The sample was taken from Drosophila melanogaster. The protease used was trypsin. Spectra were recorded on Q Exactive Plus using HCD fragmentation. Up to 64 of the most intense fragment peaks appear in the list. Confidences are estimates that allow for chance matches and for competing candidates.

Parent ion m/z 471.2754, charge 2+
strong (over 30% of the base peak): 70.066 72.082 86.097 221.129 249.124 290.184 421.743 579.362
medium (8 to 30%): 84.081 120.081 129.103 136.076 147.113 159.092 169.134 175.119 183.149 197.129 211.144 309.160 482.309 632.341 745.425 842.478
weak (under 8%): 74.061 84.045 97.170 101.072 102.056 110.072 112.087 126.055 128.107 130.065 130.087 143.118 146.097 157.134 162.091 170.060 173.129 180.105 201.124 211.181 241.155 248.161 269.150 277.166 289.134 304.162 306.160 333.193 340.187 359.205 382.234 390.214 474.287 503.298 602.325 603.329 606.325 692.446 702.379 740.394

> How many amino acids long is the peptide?
The peptide has 8 residues.

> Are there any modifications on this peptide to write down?
The answer is no.

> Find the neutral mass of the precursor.
From (m/z − 1.00728) × 2 we get 940.536 Da.

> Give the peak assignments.
imm(P) 70.07, imm(V) 72.08, imm(E-18) 84.05, imm(K-17) 84.08, imm(L/I) 86.10, imm(E) 102.06, y1-18 129.10, y1-17 130.09, y1 147.11, imm(W) 159.09, a2 169.13, internal PL-28 183.15, b2 197.13, internal PL 211.14, y2 333.19, internal PLE 340.19, y3 390.21, y7^2 421.74, y4 503.30, y5 632.34, y6 745.43, y7 842.48

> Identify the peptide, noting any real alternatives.
VPLELGWK (99%)

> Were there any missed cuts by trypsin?
No.

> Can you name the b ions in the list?
b2.

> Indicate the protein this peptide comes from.
Toutatis, isoform E (tou, A8DYA3), residues 956 to 963.